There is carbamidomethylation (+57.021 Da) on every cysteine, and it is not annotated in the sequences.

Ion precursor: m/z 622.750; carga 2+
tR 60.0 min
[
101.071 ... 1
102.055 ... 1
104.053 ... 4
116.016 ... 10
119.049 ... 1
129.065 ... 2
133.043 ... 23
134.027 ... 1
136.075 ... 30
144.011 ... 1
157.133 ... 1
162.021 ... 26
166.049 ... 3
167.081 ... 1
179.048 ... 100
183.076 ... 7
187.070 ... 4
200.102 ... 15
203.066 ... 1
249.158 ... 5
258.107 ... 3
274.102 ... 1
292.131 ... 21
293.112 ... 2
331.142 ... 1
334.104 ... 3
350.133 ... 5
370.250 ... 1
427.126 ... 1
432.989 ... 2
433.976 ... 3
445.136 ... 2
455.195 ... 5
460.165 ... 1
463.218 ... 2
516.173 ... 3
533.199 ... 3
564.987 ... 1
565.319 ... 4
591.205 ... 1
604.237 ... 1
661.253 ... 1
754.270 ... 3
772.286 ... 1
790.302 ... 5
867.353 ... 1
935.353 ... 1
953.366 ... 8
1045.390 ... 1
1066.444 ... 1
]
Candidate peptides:
1) AQMSDAGEYIC: confident
Modified residues: only the fixed ones
Molecular formula: C50H77N13O20S2
Cleavages seen: 8 of 10
Peptide ends: one end was not made by the enzyme
Residues the ladder does not order: A1-Q2, S4-D5
Fragment matches: 179.048 y1, 136.075 immonium Y, 133.043 immonium C(cam), 292.131 y2, 200.102 b2, 953.366 b9, 183.076 b2-17, 350.133 internal-GEY, 790.302 b8, 455.195 y3, 104.053 immonium M, 187.070 internal-DA, 334.104 internal-MSD, 533.199 b5, 516.173 b5-17, 258.107 internal-AGE, 129.065 internal-AG, 293.112 internal-EY, 463.218 internal-GEYI, 1066.444 b10, 331.142 b3, 102.055 immonium E, 935.353 b9-18, 274.102 internal-SDA, 604.237 b6, 101.071 immonium Q, 772.286 b8-18, 203.066 internal-SD, 1045.390 y9, 661.253 b7

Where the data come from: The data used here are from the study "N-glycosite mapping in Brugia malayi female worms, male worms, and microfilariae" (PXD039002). Species sampled: Brugia malayi. Conditions of this sample: material: whole worms; time: adult female; treatment: PNGase F deglycosylation in 18O water; extract: total tryptic peptides (no enrichment). Proteolysis was carried out with trypsin. Mass spectrometer: Q Exactive. Fragmentation method: HCD.